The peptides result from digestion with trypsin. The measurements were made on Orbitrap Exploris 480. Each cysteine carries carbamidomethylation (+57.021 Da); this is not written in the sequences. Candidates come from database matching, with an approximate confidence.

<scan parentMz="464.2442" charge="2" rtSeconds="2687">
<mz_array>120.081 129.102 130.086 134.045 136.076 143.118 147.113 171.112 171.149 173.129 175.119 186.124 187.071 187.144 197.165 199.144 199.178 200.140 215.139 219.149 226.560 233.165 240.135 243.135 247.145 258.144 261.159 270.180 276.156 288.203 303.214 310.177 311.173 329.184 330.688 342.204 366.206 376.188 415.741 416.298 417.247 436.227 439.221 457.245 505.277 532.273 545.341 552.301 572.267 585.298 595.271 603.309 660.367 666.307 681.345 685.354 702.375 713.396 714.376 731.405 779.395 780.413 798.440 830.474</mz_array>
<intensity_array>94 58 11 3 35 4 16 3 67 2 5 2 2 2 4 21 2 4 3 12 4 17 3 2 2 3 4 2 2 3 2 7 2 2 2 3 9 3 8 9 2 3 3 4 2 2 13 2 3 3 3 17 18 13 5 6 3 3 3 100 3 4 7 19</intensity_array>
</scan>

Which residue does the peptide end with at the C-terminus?
K, that is, lysine.

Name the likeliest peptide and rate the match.
FVELYEK (confidence 99%)

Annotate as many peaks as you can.
120.081 [imm. F], 129.102 [y1-H2O], 130.086 [y1-NH3], 136.076 [imm. Y], 147.113 [y1], 219.149 [a2], 247.145 [b2], 258.144 [y2-H2O], 276.156 [y2], 342.204 [internal-VEL], 376.188 [b3], 439.221 [y3], 552.301 [y4], 681.345 [y5], 780.413 [y6]